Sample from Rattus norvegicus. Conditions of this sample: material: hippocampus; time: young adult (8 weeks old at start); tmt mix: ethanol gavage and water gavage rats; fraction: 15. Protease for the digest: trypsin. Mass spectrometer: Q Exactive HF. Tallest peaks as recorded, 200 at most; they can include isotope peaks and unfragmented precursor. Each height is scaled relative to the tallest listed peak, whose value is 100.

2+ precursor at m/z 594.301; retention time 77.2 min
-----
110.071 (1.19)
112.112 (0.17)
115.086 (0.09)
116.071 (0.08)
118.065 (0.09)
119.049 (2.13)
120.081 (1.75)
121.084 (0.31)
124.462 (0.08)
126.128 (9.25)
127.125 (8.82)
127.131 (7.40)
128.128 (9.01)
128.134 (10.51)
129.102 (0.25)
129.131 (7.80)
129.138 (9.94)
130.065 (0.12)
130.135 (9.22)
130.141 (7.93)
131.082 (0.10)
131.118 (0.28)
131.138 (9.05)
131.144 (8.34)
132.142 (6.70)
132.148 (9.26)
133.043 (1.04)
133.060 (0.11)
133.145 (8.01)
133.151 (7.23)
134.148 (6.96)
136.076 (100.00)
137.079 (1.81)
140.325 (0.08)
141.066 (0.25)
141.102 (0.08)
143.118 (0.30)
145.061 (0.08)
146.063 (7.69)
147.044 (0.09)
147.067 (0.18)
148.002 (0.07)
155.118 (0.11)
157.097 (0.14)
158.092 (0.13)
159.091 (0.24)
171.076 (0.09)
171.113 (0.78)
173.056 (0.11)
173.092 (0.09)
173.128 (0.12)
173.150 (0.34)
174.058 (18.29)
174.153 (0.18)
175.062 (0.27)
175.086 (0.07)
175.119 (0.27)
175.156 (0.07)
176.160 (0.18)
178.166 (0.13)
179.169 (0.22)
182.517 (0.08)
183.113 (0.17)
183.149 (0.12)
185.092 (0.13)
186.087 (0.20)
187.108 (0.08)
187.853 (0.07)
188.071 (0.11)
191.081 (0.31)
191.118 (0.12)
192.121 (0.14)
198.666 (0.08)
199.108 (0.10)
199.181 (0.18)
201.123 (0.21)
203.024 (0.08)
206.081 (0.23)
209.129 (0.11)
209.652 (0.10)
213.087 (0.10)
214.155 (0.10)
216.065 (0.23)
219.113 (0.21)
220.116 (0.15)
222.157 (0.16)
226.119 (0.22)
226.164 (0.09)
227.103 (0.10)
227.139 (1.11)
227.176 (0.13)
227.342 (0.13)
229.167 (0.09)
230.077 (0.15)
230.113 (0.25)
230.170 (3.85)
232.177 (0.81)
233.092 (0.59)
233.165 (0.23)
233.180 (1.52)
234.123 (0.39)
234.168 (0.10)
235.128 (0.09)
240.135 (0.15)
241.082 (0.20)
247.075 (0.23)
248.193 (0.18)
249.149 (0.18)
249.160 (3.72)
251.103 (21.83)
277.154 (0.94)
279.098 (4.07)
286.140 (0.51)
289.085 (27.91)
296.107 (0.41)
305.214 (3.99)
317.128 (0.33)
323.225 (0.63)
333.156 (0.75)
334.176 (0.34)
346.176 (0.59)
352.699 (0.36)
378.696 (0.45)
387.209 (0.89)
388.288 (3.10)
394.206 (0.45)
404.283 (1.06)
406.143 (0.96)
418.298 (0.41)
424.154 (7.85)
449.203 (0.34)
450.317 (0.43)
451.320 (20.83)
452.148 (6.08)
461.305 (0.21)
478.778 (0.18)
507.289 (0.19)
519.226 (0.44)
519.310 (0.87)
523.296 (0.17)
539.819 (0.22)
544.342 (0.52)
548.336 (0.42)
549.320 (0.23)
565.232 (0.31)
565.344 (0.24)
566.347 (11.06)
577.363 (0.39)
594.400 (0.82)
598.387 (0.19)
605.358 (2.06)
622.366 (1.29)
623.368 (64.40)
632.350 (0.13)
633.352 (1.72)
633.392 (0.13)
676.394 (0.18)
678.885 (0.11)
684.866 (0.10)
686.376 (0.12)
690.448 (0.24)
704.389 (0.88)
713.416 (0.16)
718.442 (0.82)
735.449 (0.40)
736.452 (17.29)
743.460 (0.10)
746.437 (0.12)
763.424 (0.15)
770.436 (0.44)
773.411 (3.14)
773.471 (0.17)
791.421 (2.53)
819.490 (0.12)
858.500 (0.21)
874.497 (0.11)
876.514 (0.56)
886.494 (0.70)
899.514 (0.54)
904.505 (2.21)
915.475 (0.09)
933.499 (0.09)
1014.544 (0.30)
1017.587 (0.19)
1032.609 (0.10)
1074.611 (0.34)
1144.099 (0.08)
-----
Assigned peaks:
451.320  y1 +K[+304.2071]
566.347  y2 +D
623.368  y3 +G
736.452  y4 +L
899.514  y5 +Y
1014.544  y6 +D
174.058  b1 +[+42.0106]-M
289.085  b2 +D
452.148  b3 +Y
565.232  b4 +L
548.336  y2-18
549.320  y2-17
605.358  y3-18
718.442  y4-18
146.063  a1
424.154  a3
143.118  int. LG-28
145.061  int. GD-28
171.113  int. LG
173.056  int. GD
249.160  int. YL-28
251.103  int. DY-28
277.154  int. YL
279.098  int. DY
286.140  int. LGD
334.176  int. YLG
449.203  int. DYLG
136.076  imm(Y)
305.214  tag ion
126.128  reporter
127.125  reporter
127.131  reporter
128.128  reporter
128.134  reporter
129.131  reporter
129.138  reporter
130.135  reporter
130.141  reporter
131.138  reporter
131.144  reporter
132.142  reporter
132.148  reporter
133.145  reporter
133.151  reporter
134.148  reporter
137.079  imm(Y)+i
147.067  a1+i
175.062  b1+i
Peptide call: [+42.0106]-MDYLGDK[+304.2071]
Match confidence: confident
PTMs: acetylation on the N-terminus and a TMTpro tag on K7; Molecular formula: C46[13C]7H83N9[15N]2O17S; Monoisotopic mass: 1186.5865 Da; Explained intensity: 89%; Bond coverage: 6 of 6; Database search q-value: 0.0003; Taxon: Rattus norvegicus; Measured neutral mass: 1186.587 Da